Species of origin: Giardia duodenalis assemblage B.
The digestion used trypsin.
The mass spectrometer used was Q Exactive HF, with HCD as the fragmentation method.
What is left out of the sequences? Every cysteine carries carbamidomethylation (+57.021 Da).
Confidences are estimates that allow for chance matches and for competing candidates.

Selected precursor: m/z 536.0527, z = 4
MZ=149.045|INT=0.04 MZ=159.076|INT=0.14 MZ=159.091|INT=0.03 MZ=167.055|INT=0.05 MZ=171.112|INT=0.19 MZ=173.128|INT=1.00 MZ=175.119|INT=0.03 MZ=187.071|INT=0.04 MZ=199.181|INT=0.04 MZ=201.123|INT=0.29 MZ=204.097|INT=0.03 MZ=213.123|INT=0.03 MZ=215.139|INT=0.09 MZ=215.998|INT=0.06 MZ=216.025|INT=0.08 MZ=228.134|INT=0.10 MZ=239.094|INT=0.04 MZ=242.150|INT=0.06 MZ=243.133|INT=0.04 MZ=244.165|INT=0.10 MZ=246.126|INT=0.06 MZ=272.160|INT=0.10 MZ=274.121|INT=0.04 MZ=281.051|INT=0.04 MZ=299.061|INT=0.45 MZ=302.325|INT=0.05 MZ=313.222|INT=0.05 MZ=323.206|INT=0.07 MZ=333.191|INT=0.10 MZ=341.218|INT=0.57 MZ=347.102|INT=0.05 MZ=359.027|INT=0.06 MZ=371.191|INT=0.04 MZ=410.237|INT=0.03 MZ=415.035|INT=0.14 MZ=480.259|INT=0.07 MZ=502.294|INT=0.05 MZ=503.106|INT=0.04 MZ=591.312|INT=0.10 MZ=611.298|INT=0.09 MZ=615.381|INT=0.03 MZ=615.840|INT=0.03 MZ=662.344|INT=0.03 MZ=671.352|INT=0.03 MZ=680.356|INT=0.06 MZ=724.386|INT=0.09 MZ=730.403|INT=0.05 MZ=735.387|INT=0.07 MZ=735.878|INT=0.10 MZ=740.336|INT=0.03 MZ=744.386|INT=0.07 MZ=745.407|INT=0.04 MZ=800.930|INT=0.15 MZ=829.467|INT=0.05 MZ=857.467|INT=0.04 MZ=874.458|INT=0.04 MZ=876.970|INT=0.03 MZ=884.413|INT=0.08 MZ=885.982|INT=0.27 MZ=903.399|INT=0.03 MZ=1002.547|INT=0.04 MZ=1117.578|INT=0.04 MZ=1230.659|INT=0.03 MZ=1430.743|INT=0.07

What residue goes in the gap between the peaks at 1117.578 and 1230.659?
The spacing of 113.081 matches leucine or isoleucine (L/I), whose residue mass is 113.084.

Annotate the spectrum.
244.17,y2 +PK
341.22,y3 +P
171.11,y3++
874.46,y7
1002.55,y8 +K
1117.58,y9 +D
1230.66,y10 +I
615.84,y10++
680.36,y11++ +E
744.39,y12++ +Q
800.93,y13++ +I
857.47,y14++ +I
885.98,y15++ +G
201.12,b2 +TV
272.16,b3 +A
323.21,y3-H2O
671.35,y11-H2O++
735.39,y12-H2O++
735.88,y12-NH3++
876.97,y15-H2O++
410.24,b5-H2O
173.13,a2
215.14,int. EI-CO
228.13,int. AVG
242.15,int. IQ
243.13,int. EI
371.19,int. IQE

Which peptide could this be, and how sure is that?
TVAVGIIQEIDKEEFKPPK (99%)

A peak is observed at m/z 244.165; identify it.
Assignment for m/z 244.165: y2, i.e. the last 2 residues (PK), charge 1+.

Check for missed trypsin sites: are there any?
Total missed: 1 (after K12).

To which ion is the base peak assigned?
The peak at m/z 173.128 comes from a2, that is, the first 2 residues (TV), charge 1+, minus CO.